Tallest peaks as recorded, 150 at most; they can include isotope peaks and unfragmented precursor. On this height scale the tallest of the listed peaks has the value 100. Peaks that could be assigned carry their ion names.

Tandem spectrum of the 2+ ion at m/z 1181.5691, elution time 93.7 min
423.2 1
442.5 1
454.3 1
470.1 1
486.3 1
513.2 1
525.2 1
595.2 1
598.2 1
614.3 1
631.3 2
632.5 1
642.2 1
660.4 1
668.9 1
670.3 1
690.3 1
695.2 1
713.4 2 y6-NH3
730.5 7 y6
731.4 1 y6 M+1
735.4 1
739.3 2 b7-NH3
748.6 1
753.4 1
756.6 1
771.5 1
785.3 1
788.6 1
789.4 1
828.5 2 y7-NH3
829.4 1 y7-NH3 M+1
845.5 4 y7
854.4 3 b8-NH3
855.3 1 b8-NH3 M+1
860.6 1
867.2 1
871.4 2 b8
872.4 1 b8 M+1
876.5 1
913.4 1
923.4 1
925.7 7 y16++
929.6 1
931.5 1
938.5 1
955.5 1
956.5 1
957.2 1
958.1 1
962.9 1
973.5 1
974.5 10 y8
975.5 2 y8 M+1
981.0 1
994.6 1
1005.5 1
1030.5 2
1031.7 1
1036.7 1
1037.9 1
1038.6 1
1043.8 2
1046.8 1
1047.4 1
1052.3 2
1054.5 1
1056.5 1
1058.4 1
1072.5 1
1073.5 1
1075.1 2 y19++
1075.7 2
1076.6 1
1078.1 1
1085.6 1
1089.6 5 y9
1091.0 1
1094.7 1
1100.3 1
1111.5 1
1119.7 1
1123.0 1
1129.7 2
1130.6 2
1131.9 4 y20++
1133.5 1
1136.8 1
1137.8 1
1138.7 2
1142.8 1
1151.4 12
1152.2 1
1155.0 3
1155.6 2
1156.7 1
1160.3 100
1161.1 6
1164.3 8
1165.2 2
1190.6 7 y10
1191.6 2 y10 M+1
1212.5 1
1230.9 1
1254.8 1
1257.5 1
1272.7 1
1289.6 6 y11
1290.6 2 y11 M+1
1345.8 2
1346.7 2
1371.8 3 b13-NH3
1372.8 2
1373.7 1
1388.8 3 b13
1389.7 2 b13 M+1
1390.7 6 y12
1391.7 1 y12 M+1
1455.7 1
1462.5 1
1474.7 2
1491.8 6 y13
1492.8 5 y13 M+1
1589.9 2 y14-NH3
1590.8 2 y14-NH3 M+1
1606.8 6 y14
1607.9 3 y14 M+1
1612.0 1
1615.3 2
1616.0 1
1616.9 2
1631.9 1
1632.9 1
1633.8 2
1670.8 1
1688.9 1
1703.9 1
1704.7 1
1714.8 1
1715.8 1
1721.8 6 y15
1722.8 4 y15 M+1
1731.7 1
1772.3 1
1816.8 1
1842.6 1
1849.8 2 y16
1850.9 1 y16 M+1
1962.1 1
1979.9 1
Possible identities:
#1 [+43.0058]-GLGIEKDDTTVTDEDVQNELK (confidence 0.90)
Molecular formula: C97H160N26O42
Precursor mass error: +2.2 ppm
Backbone bonds with an ion: 13 of 20
Source protein: Trigger factor (tig, P80698)
Residues: 123-143
Observed mass: 2361.124 Da
Residues whose order the peaks leave open: G3-E5, V16-K21

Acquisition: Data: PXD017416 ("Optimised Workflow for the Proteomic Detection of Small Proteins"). Sampled organism(s): Bacillus subtilis subsp. subtilis str. 168. Recorded for this sample: strain: 168 trp+; material: cells; extract: Lys-C digest; method: LTQ Orbitrap Elite, CID. Fragmentation was carried out by CID. Fragments were measured at unit resolution, so match them within 0.5 m/z.